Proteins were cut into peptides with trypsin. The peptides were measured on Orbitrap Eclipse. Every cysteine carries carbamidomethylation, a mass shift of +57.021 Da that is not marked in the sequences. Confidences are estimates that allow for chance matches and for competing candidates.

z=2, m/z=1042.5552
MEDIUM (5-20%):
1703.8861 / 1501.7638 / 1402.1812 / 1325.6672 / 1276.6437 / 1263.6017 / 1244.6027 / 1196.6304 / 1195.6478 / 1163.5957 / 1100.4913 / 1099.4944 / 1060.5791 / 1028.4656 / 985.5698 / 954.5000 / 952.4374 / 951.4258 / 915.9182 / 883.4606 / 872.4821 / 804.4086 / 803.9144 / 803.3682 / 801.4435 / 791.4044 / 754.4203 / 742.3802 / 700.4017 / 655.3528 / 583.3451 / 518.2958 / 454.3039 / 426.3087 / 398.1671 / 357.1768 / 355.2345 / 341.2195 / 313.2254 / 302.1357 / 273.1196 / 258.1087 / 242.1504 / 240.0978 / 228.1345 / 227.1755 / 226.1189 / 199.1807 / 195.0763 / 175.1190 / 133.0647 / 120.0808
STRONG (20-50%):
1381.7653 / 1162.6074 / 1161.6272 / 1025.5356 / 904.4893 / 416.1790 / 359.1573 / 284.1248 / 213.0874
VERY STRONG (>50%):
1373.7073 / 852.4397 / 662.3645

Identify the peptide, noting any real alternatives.
* LLAGVEQPDTGVLEPGYGLR (near certain)

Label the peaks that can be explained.
y13 (1373.71), y6 (662.36), b12-H2O (1162.61), y11 (1161.63), internal EPG (284.12), y8 (904.49), y1 (175.12), a2 (199.18), internal LAGV (341.22), y10 (1060.58), b4 (355.23), y7 (791.40), internal VEQ (357.18), a5 (426.31), b2 (227.18), y12 (1276.64), internal AGV (228.13), internal LAG (242.15), y14-H2O++ (742.38), b12-NH3 (1163.60), b5 (454.30), y14 (1501.76), b6 (583.35)